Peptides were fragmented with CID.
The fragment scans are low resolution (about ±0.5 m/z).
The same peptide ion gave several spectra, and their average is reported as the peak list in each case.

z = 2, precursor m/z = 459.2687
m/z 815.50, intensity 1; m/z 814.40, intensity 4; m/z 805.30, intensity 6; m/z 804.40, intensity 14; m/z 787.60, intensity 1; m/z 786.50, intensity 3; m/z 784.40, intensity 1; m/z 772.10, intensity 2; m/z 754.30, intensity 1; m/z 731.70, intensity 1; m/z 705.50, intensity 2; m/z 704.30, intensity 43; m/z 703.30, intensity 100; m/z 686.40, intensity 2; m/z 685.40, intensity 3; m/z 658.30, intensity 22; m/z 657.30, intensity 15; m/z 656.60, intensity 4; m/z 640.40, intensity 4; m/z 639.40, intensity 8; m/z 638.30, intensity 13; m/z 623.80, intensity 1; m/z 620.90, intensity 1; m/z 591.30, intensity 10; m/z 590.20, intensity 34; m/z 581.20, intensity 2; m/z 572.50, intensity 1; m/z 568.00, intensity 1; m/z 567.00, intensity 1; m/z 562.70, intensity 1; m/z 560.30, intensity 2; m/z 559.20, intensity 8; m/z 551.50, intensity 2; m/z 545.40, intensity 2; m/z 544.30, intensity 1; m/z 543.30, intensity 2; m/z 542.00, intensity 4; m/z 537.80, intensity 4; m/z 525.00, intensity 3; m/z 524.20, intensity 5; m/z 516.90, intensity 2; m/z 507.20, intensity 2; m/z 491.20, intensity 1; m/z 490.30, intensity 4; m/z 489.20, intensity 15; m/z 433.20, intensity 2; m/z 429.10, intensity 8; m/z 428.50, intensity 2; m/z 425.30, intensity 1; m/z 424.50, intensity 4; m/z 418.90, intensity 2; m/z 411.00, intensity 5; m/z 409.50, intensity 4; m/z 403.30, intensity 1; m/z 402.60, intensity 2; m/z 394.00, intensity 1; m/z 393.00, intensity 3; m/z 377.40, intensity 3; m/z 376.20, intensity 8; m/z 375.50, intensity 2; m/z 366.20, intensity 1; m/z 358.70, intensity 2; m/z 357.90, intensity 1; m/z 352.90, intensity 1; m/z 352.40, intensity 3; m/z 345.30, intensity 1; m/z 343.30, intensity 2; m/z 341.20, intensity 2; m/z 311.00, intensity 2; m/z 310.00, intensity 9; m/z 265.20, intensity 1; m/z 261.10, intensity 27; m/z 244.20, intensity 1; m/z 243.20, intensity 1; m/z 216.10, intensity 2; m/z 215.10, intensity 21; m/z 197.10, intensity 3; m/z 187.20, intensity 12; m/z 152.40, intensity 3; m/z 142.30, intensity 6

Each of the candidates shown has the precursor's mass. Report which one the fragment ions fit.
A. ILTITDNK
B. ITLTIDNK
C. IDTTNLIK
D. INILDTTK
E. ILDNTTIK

B. For the b and y ions, the match counts are 7 for A, 12 for B, 6 for C, 4 for D and 3 for E.

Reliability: 0.99
Matched peaks: 187.20: a2, 197.10: b2-H2O, 215.10: b2, 261.10: y2, 376.20: y3, 377.40: y3 M+1, 429.10: b4, 489.20: y4, 490.30: y4 M+1, 524.20: b5-H2O, 590.20: y5, 591.30: y5 M+1, 657.30: b6, 685.40: y6-H2O, 703.30: y6, 704.30: y6 M+1, 804.40: y7, 805.30: y7 M+1